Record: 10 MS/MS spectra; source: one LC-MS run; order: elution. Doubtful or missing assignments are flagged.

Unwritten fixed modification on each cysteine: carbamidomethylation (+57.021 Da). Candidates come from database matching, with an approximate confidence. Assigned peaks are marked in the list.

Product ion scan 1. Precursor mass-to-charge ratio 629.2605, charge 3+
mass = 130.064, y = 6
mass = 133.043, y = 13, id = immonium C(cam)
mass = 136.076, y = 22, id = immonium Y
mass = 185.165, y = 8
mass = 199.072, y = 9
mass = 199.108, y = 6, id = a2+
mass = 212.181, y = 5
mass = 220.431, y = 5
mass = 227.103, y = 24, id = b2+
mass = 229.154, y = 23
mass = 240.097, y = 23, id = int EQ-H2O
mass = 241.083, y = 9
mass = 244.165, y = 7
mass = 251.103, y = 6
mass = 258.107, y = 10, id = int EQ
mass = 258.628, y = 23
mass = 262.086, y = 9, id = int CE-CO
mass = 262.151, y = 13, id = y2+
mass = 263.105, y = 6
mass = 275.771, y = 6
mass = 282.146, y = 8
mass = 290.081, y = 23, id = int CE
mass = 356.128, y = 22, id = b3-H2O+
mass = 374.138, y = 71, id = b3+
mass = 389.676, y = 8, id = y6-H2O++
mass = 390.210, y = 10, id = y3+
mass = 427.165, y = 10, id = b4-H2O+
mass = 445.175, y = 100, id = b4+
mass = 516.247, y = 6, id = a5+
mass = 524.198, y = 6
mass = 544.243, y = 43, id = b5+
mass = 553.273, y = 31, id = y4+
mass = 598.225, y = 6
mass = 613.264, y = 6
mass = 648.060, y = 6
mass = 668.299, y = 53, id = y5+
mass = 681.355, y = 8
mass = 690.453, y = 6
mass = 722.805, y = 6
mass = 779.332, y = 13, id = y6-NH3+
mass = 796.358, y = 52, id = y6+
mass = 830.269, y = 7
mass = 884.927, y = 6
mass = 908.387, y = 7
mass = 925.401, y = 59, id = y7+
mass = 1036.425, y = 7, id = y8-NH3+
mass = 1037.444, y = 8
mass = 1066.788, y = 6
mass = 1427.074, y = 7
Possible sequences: {"(+26.02)-EAM(+15.99)AVCEQEQDYQSR": "90%"}

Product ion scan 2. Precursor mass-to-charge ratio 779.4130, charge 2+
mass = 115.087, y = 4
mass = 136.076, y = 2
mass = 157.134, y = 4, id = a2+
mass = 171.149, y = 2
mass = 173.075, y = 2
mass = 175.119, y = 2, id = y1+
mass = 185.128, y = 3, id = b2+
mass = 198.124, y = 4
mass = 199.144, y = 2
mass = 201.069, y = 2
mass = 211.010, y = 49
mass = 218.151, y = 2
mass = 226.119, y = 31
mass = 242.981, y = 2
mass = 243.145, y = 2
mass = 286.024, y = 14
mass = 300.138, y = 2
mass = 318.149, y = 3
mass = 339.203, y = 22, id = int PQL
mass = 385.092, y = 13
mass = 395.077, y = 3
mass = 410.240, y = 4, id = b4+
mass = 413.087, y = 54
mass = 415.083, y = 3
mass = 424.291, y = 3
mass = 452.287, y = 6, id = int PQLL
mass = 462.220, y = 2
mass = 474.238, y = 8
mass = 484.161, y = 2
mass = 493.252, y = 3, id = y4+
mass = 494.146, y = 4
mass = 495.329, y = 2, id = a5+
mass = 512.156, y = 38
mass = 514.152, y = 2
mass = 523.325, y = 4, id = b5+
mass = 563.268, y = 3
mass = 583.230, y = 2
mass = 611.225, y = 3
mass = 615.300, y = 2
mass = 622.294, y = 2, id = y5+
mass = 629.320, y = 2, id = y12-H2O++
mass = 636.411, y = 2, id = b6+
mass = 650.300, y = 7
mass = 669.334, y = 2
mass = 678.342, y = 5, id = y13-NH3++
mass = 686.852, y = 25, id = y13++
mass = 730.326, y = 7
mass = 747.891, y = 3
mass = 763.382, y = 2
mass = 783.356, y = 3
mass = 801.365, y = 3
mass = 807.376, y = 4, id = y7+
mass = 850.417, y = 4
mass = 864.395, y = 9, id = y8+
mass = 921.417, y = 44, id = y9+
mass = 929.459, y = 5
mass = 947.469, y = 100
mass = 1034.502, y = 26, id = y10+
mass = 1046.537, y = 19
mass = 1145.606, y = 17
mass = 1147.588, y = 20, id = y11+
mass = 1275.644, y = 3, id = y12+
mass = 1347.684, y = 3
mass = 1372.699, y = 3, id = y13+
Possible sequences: {"LAPQLLGGGQEGNFR selected as M+1": "99%"}

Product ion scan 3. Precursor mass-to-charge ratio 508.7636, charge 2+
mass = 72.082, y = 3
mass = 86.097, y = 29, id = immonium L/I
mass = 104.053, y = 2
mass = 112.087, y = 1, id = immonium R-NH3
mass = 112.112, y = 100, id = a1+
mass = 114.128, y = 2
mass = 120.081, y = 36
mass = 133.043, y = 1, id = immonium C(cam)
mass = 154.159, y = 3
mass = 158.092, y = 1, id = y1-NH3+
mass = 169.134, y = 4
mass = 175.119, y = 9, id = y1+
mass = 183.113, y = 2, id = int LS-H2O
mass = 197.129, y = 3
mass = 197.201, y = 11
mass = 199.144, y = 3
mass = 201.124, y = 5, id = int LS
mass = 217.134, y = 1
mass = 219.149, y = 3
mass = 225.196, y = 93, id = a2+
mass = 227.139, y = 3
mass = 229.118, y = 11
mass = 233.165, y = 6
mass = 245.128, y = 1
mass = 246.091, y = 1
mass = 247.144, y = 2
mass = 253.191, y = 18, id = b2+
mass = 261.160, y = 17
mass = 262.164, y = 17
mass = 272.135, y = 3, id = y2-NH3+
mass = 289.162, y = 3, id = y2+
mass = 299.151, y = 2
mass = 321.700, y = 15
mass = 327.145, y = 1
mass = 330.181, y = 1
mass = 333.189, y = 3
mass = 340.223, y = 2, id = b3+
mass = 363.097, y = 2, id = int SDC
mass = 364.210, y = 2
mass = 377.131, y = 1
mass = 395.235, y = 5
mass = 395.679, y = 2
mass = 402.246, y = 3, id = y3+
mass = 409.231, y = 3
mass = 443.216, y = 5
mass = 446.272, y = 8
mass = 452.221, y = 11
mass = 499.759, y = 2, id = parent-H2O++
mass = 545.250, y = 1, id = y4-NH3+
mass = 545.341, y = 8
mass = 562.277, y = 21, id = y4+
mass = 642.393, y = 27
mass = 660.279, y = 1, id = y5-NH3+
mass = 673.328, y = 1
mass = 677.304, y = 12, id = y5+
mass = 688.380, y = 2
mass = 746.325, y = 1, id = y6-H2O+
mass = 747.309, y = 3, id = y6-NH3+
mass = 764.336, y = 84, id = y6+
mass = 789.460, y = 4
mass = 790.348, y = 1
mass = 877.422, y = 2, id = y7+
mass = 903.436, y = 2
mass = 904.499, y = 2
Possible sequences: {"(+26.02)-ILSDCLNR": "65%", "none of these": "35%"}

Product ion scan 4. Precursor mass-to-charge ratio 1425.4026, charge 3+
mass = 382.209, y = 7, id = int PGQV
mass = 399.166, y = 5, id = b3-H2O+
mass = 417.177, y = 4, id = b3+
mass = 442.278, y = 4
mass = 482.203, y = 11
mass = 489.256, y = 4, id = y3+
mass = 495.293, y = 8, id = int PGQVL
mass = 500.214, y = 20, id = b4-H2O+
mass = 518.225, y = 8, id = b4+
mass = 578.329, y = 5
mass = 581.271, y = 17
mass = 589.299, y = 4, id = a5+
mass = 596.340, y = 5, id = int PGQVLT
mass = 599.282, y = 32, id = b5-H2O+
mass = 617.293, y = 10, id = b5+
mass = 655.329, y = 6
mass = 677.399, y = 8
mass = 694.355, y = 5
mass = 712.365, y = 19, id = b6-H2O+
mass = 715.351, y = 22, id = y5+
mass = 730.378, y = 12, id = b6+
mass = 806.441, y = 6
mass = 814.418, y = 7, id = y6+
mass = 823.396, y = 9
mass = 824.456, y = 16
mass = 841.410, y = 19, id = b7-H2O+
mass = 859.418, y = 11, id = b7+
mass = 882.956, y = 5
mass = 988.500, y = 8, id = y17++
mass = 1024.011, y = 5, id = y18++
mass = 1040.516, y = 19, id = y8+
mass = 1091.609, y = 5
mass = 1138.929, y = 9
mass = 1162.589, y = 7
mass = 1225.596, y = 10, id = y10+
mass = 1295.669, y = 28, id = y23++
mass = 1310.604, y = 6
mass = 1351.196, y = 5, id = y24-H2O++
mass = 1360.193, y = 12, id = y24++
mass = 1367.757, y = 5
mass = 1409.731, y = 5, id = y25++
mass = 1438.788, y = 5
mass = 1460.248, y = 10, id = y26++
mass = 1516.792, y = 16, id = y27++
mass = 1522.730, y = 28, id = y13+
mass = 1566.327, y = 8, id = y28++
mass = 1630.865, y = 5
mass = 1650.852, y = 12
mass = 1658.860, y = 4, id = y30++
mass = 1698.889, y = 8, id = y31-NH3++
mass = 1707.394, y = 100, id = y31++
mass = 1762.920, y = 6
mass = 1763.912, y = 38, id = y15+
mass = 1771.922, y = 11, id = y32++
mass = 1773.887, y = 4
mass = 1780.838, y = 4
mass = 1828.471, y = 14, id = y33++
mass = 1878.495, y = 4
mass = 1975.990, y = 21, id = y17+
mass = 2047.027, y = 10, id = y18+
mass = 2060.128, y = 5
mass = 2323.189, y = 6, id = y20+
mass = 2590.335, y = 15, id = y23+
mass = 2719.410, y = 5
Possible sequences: {"ETWTVLEPGQVLTVEPGIYIAPDIKPAEGQPEVPEQWR selected as M+2": "99%"}

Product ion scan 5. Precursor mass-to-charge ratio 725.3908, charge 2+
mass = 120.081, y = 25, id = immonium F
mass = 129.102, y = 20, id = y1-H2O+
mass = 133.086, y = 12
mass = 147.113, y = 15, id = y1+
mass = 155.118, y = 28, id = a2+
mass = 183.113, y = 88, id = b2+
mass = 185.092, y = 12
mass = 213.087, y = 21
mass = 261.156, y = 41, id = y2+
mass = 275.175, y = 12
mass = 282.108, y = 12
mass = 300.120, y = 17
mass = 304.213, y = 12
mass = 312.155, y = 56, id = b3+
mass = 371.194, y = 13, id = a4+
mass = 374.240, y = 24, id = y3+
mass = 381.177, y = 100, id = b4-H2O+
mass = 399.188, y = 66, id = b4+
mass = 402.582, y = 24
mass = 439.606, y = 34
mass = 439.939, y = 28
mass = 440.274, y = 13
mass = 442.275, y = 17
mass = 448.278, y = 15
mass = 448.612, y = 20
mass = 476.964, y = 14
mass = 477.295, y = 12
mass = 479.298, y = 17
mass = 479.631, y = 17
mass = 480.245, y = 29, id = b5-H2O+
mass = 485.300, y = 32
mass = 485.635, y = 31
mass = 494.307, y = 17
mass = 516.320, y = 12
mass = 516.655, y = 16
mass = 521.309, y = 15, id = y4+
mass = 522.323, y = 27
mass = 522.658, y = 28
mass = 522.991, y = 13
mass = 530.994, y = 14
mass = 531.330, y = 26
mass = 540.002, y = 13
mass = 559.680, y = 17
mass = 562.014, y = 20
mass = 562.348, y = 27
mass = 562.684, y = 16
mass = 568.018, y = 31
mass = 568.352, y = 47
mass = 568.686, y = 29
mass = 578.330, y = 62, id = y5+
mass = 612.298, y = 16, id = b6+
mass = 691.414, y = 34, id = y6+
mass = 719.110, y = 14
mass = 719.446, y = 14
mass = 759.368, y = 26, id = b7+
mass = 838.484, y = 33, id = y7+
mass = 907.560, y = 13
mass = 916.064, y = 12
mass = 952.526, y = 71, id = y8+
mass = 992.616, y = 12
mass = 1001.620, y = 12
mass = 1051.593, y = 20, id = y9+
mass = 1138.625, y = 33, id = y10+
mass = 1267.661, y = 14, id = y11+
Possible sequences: {"(+26.02)-VGESVNFLGFLNK": "90%"}

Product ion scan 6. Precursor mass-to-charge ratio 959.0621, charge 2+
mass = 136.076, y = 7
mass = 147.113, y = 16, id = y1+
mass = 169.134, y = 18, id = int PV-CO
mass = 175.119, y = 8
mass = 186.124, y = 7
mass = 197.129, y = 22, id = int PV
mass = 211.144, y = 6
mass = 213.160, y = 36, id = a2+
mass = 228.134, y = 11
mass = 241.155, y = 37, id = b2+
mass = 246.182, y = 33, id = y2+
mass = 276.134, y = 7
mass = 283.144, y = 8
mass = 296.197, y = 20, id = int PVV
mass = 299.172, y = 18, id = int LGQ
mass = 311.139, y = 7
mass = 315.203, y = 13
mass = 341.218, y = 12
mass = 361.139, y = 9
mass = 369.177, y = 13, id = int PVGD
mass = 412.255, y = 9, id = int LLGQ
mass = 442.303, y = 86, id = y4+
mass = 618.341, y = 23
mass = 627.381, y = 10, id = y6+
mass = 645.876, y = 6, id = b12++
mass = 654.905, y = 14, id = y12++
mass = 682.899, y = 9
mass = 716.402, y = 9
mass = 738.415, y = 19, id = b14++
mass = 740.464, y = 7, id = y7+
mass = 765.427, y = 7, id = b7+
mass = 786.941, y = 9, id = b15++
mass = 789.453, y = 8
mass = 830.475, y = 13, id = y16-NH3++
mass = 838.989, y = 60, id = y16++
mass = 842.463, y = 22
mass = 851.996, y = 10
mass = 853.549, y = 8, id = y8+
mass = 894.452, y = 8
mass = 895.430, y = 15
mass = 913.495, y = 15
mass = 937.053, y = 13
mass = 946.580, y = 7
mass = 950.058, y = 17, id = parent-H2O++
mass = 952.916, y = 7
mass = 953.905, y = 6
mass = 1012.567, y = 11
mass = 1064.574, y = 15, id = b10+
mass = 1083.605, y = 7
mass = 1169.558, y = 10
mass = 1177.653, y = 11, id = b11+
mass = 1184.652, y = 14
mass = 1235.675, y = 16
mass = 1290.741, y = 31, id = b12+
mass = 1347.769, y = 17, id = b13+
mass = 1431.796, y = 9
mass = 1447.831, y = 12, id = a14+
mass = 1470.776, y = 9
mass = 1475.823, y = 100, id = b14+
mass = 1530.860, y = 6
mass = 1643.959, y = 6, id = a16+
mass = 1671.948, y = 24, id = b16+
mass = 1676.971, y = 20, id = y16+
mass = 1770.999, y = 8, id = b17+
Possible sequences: {"(+26.02)-LTPVGDRLGELLGQPVVK": "85%", "none of these": "15%"}

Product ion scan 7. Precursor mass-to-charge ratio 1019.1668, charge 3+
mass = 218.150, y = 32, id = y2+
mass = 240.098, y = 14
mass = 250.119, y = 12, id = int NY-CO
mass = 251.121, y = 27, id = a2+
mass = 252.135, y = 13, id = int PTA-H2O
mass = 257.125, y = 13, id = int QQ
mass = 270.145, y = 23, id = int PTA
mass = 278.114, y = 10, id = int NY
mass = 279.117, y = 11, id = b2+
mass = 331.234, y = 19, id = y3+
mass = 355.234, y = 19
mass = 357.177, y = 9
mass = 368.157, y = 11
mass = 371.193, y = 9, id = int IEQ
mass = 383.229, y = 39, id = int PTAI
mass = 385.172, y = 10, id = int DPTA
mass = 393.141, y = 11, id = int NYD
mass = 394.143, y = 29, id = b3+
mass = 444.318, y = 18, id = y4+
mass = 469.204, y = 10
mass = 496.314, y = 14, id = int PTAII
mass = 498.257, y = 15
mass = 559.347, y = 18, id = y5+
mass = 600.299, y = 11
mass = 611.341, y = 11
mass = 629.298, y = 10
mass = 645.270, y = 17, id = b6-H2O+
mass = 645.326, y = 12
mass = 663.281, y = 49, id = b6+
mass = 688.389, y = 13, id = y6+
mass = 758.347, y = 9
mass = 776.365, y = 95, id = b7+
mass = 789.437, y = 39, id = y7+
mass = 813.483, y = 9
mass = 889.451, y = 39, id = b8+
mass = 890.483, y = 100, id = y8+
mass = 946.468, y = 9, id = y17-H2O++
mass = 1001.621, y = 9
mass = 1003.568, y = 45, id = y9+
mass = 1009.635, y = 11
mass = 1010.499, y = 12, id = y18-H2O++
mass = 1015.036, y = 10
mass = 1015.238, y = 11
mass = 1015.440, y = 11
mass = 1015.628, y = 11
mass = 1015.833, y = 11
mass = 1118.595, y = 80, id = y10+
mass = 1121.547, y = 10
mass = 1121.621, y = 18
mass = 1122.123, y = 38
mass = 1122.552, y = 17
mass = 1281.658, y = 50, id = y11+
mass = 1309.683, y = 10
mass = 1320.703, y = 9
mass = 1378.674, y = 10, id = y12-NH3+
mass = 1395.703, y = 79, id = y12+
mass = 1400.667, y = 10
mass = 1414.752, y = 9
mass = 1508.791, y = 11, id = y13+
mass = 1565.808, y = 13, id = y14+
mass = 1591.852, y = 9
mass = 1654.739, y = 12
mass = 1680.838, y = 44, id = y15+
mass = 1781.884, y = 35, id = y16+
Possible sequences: {"MFDPTAIIEQQTN(+0.98)GINYDITTEDLIAK": "90%"}

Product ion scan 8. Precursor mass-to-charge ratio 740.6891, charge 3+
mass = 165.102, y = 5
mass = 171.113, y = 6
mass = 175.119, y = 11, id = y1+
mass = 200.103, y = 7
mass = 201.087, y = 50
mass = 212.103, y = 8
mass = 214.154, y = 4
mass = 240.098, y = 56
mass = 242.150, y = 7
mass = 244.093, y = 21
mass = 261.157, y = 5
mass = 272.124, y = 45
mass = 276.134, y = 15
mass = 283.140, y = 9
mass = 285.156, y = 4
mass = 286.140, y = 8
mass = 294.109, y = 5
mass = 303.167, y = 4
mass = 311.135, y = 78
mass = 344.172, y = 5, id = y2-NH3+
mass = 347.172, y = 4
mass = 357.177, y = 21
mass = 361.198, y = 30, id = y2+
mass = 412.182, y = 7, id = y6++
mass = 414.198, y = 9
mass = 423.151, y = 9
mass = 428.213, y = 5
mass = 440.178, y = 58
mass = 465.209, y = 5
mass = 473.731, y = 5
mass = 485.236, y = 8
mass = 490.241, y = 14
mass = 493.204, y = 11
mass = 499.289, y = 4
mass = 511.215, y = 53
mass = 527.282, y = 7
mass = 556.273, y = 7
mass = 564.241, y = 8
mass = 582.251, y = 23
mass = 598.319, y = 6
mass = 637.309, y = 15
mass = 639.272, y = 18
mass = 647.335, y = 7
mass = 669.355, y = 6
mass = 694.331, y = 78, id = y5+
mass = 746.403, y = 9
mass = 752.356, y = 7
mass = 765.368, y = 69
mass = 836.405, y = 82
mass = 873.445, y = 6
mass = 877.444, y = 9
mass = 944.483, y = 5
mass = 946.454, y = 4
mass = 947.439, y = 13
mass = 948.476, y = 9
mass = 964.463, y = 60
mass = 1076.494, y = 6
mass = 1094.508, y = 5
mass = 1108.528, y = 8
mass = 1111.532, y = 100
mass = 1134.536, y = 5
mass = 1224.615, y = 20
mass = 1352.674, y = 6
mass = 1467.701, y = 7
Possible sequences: {"QMFACFAEAILLEFEGWR selected as M+2": "30%", "none of these": "70%"}

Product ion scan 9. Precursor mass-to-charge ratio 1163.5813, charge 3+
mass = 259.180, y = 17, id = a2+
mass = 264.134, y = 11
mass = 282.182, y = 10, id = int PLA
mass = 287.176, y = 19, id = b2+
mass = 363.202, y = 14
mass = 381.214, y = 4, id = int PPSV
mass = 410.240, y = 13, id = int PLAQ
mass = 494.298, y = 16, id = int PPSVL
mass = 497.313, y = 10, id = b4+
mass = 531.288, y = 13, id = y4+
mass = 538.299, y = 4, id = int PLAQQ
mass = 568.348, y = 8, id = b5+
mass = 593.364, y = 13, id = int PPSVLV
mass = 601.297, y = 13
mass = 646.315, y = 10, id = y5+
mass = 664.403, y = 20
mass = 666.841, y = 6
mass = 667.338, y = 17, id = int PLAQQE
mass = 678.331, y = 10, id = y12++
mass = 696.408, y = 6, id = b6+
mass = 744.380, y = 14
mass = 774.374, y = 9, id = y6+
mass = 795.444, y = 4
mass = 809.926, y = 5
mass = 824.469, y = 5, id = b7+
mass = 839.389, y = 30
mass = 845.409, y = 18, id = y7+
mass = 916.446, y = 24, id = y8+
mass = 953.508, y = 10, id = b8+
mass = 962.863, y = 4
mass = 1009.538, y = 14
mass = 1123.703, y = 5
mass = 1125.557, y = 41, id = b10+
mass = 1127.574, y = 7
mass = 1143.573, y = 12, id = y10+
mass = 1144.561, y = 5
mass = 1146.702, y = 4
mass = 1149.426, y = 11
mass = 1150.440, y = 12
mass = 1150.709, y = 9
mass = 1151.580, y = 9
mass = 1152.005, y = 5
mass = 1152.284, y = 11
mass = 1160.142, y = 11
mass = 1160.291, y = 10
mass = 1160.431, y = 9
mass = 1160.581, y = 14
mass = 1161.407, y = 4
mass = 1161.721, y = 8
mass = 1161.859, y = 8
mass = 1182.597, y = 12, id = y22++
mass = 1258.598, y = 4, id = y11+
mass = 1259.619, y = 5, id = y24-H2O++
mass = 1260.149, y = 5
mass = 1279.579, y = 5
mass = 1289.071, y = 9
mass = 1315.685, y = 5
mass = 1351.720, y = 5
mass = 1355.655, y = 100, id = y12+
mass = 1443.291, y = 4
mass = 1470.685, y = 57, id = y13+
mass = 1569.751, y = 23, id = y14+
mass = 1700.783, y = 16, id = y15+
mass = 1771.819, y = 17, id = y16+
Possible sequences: {"(+26.02)-FLPLAQQEGDPPSVLVAMVDPDNLAAQDELNR": "80%", "none of these": "20%"}

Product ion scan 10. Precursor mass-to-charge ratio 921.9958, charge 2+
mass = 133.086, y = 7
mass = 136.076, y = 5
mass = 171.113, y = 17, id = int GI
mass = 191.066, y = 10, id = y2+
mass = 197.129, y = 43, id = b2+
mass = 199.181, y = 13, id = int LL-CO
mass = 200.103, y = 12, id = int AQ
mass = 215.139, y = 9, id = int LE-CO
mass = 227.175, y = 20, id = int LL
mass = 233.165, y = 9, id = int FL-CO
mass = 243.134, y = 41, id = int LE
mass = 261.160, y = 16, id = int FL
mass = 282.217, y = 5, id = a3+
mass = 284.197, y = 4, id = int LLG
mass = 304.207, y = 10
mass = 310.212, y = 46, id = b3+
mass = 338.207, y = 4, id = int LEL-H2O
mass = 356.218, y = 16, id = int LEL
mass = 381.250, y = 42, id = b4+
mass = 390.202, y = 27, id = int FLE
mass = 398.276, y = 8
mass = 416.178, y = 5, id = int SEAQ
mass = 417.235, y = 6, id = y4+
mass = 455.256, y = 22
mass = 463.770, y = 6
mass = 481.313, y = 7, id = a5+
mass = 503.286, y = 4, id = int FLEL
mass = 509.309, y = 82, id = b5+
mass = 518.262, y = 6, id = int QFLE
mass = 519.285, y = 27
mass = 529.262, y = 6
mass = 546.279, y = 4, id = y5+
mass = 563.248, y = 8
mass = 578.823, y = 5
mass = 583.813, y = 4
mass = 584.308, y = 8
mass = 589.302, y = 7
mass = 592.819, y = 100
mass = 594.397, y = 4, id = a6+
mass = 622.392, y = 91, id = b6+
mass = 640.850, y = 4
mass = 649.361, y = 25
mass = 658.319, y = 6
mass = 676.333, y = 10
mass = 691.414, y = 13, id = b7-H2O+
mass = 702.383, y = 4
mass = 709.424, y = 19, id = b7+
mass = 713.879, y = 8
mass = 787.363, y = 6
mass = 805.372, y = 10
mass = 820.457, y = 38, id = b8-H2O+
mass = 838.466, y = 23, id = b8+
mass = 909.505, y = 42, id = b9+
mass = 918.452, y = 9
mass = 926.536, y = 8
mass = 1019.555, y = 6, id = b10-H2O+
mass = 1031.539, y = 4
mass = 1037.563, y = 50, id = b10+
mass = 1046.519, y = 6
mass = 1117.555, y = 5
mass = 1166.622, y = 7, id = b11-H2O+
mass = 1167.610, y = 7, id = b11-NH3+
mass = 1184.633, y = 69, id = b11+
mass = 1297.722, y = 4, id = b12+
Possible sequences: {"(+26.02)-LGIAQLSEAQFLELLGD": "90%"}

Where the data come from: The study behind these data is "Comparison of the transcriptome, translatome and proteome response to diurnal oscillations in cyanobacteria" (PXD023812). Sampled organism(s): Synechocystis sp. PCC 6803 substr. GT-I. The study asks why oscillating transcription under day-night cycles does not translate into oscillating protein levels in cyanobacteria. Synechocystis sp. PCC 6803 was grown in a turbidostat photobioreactor under an artificial sinusoidal day-night light regime and sampled at five diurnal time points in duplicate. The runs are the shotgun proteomics layer of a transcriptome, translatome and proteome comparison. Sample details: strain: PCC 6803 substrain GT-I; material: cells; medium: BG-11; setting: turbidostat photobioreactor, artificial day-night light regime, 7% CO2. Protein cleavage by trypsin. The spectra come from Q Exactive HF, and fragmentation was by HCD.